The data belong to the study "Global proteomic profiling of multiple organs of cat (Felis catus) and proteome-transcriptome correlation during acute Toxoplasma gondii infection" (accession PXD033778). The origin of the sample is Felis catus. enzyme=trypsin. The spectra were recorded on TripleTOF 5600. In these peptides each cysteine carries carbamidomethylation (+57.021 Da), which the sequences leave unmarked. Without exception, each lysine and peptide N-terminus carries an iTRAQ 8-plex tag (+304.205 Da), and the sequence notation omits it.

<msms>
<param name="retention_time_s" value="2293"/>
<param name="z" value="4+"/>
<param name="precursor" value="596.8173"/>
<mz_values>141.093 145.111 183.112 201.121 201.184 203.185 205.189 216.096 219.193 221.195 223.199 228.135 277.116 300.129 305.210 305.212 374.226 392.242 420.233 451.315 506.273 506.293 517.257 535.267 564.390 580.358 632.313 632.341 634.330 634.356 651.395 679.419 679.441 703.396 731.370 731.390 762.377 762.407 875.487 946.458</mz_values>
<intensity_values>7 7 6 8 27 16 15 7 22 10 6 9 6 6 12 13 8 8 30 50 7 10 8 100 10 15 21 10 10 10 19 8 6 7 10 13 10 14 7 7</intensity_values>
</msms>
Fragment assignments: 451.315 (y1 +K) | 580.358 (y2 +E) | 651.395 (y3 +A) | 420.233 (b1 +D) | 535.267 (b2 +D) | 632.313 (b3 +P) | 731.390 (b4 +V) | 517.257 (b2-H2O) | 392.242 (a1) | 183.112 (internal VT-H2O) | 201.121 (internal VT) | 216.096 (internal TN) | 228.135 (internal NL) | 277.116 (internal FE) | 300.129 (internal NNA) | 305.212 (tag ion)
Ranking: {"DDPVTNLNNAFEVAEK": "high"}
Elemental formula: C90[13C]14H166N26[15N]2O35
Calculated monoisotopic mass: 2383.2481 Da
Precursor mass error: -3.3 ppm
Intensity explained: 56%
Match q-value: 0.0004
From protein: Actinin alpha 4 (ACTN4, A0ABI8AA22)
Residues: 331-346
Protein's organism: Felis catus
Precursor neutral mass: 2383.240 Da
Residues the ladder does not order: T5-V13